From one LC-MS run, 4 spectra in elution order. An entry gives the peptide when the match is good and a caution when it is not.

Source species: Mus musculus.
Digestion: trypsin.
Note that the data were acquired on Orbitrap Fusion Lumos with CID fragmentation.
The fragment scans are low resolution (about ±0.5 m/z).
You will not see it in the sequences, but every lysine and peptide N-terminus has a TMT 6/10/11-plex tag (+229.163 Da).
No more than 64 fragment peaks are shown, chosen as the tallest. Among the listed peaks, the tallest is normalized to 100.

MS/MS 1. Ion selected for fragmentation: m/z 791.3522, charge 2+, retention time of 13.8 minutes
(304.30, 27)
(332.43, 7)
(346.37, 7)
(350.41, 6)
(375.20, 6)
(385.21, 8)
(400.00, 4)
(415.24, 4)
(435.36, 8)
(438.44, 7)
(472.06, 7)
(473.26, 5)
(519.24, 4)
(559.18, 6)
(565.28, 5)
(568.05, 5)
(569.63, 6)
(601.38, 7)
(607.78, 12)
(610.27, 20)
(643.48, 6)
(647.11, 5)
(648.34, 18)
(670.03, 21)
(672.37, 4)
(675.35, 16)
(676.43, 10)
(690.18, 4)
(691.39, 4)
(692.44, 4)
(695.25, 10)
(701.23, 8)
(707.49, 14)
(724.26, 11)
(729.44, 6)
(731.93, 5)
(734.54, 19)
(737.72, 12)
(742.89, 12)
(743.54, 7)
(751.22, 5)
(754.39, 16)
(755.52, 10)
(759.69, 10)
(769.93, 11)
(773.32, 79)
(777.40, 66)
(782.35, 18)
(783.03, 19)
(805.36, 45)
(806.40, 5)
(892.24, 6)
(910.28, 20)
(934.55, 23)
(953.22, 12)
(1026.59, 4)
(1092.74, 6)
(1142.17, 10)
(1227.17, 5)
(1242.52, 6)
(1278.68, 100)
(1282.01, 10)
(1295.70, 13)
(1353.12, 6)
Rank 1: GQGSMDEGTADER 0.90
Peak labels: 304.30 y2; 415.24 b2; 648.34 y6; 672.37 b5-H2O; 777.40 y7; 782.35 precursor-H2O^2+; 805.36 b6; 806.40 b6 isotope; 934.55 b7; 1278.68 b11; 1295.70 y12

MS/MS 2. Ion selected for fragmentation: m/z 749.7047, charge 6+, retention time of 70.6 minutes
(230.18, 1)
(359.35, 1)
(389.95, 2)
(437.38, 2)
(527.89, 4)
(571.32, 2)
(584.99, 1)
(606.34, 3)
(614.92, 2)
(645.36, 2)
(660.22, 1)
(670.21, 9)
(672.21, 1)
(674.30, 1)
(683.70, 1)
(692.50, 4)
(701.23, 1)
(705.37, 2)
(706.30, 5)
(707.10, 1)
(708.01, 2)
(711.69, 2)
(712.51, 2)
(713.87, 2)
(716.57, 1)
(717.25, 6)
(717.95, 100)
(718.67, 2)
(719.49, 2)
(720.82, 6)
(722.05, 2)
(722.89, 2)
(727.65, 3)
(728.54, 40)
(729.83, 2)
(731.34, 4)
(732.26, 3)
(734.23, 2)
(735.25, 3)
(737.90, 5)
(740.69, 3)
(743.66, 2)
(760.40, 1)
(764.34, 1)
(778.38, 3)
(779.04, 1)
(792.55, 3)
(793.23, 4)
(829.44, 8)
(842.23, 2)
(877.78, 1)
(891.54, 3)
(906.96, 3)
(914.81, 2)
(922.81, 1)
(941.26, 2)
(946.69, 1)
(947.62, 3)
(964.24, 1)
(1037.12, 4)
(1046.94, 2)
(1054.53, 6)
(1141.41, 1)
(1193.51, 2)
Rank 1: no confident match

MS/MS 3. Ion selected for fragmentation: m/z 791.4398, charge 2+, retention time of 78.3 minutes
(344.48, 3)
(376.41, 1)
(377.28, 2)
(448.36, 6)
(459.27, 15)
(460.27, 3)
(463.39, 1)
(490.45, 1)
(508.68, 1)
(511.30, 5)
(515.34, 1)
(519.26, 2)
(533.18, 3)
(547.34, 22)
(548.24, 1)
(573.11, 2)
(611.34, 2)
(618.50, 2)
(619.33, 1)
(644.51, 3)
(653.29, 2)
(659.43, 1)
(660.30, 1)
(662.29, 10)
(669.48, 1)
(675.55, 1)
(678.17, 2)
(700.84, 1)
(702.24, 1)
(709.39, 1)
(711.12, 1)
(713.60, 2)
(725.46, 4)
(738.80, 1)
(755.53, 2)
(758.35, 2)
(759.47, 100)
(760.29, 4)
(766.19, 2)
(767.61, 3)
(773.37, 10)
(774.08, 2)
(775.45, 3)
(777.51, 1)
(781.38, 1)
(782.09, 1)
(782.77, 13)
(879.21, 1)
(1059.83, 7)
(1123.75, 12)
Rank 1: NDPM(+15.99)LLYNK 0.85; anything else 0.15
Peak labels: 344.48 b1; 459.27 b2; 460.27 b2 isotope; 782.77 precursor-H2O^2+; 1123.75 y7

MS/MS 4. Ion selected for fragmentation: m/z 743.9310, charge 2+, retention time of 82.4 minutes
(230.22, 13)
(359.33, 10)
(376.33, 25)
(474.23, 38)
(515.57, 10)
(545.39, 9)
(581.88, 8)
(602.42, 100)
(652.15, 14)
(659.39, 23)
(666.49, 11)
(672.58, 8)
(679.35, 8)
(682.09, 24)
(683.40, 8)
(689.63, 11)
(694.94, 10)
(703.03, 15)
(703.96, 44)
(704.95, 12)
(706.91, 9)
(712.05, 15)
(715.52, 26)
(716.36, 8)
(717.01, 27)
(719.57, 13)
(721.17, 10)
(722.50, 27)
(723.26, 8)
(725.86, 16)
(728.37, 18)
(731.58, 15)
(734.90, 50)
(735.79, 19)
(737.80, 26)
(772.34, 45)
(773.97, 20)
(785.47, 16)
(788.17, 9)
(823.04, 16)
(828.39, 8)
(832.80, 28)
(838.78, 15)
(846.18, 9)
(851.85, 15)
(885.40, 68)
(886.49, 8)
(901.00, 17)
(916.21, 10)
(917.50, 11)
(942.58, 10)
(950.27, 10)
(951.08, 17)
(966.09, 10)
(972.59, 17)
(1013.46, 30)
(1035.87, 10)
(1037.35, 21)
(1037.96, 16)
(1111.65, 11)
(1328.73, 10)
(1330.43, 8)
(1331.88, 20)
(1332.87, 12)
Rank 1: EDANLLPEK 0.98
Peak labels: 359.33 b1; 376.33 y1; 474.23 b2; 545.39 b3; 602.42 y3; 659.39 b4; 715.52 y4; 716.36 y4 isotope; 734.90 precursor-H2O^2+; 772.34 b5; 828.39 y5; 885.40 b6; 886.49 b6 isotope; 942.58 y6; 1013.46 y7; 1111.65 b8